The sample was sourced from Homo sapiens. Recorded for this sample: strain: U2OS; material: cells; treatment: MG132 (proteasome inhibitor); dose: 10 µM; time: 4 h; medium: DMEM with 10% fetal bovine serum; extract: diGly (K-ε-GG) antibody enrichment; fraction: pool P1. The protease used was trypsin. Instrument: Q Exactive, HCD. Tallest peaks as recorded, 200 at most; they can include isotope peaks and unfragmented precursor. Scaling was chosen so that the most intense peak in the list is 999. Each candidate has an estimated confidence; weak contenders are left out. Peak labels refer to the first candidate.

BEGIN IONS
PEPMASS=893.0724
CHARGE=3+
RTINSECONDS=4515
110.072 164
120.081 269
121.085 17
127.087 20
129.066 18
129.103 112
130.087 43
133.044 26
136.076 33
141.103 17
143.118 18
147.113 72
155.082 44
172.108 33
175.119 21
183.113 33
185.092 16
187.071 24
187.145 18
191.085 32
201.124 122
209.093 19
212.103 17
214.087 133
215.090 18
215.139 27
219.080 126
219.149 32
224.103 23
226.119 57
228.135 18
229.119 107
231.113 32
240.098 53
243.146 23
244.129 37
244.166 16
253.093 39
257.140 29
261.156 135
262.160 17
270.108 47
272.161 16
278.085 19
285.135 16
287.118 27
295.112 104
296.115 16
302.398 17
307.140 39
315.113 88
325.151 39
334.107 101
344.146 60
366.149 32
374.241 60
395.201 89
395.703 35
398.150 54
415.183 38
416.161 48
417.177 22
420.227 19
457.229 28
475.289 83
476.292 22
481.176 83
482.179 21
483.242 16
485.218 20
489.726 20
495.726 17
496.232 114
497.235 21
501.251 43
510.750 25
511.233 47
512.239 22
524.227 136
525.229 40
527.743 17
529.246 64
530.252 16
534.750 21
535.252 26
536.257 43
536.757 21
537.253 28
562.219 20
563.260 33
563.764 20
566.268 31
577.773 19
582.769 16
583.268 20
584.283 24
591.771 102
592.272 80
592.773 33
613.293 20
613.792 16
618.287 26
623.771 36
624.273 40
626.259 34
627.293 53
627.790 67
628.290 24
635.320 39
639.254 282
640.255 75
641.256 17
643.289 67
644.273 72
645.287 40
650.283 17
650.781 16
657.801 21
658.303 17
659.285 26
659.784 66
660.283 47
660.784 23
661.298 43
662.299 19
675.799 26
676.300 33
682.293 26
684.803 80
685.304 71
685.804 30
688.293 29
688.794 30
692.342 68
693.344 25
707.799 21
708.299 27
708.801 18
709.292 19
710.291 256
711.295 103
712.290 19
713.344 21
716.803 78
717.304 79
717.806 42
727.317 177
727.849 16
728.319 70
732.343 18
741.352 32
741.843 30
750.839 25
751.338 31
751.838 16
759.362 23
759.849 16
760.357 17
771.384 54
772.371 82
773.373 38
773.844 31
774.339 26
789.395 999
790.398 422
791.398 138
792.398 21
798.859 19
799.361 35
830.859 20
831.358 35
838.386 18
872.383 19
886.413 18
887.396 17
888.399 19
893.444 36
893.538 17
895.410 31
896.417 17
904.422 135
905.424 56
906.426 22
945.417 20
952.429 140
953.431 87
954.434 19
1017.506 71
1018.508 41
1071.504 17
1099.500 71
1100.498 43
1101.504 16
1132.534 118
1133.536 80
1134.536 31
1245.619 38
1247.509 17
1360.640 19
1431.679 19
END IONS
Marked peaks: 110.072 imm(H); 120.081 imm(F); 121.085 imm(F) isotope; 127.087 int(PG-CO); 129.103 y1-H2O; 130.087 y1-NH3; 133.044 imm(C(cam)); 147.113 y1; 155.082 int(PG); 187.071 int(DA); 187.145 int(TL-CO); 191.085 int(M[+15.9949]A-CO); 201.124 int(DI-CO); 212.103 a2; 215.139 int(TL); 219.080 int(M[+15.9949]A); 228.135 int(LN); 229.119 int(DI); 240.098 b2; 243.146 y2-H2O; 244.129 y2-NH3; 253.093 int(HD); 257.140 int(FH-CO); 261.156 y2; 262.160 y2 isotope; 270.108 int(DPG); 285.135 int(FH); 295.112 int(FM[+15.9949]); 296.115 int(FM[+15.9949]) isotope; 315.113 int(PGC[+57.0215]); 334.107 int(M[+15.9949]AD); 344.146 int(DID); 366.149 int(FM[+15.9949]A); 374.241 y3; 395.201 y7 2+; 395.703 y7 2+ isotope; 415.183 int(ADID); 416.161 int(PGC[+57.0215]T); 457.229 int(DIDL); 475.289 y4; 476.292 y4 isotope; 481.176 int(FM[+15.9949]AD); 482.179 int(FM[+15.9949]AD) isotope; 496.232 a4; 497.235 a4 isotope; 524.227 b4; 525.229 b4 isotope; 529.246 int(PGC[+57.0215]TL); 530.252 int(PGC[+57.0215]TL) isotope; 537.253 int(K[+114.0429]FM[+15.9949]); 566.268 int(HDAK[+114.0429]); 618.287 y5-NH3; 623.771 b9 2+; 624.273 b9 2+ isotope; 635.320 y5; 639.254 b5; 640.255 b5 isotope; 641.256 b5 2nd isotope; 643.289 int(PGC[+57.0215]TLN); 650.283 b10-H2O 2+; 650.781 b10-H2O 2+ isotope; 659.285 b10 2+; 682.293 a6; 692.342 y6; 693.344 y6 isotope; 707.799 b11-H2O 2+; 708.299 b11-H2O 2+ isotope; 708.801 b11-H2O 2+ 2nd isotope; 710.291 b6; 711.295 b6 isotope; 716.803 b11 2+; 717.304 b11 2+ isotope; 717.806 b11 2+ 2nd isotope; 771.384 y7-H2O; 772.371 y7-NH3; 773.373 y7-NH3 isotope; 789.395 y7; 790.398 y7 isotope; 791.398 y7 2nd isotope; 792.398 y7 3rd isotope; 830.859 b13 2+; 831.358 b13 2+ isotope; 886.413 y8-H2O; 887.396 b14 2+; 904.422 y8; 905.424 y8 isotope; 906.426 y8 2nd isotope; 952.429 b7; 953.431 b7 isotope; 954.434 b7 2nd isotope; 1017.506 y9; 1018.508 y9 isotope; 1071.504 a8; 1099.500 b8; 1100.498 b8 isotope; 1101.504 b8 2nd isotope; 1132.534 y10; 1133.536 y10 isotope; 1134.536 y10 2nd isotope; 1245.619 y11; 1360.640 y12; 1431.679 y13
Proposed sequence: [-17.0265]-QQFHDAK[+114.0429]FM[+15.9949]ADIDLDPGC[+57.0215]TLNK
Conf.: confident
PTMs: cyclisation to pyroglutamate on the N-terminus, a diglycine remnant of ubiquitin on K7, oxidation on M9 and carbamidomethylation on C18
Theoretical neutral mass: 2676.1948 Da
Explained intensity: 70%
Bond coverage: 19 of 21
From protein: Threonine--tRNA ligase 1, cytoplasmic (TARS1, P26639)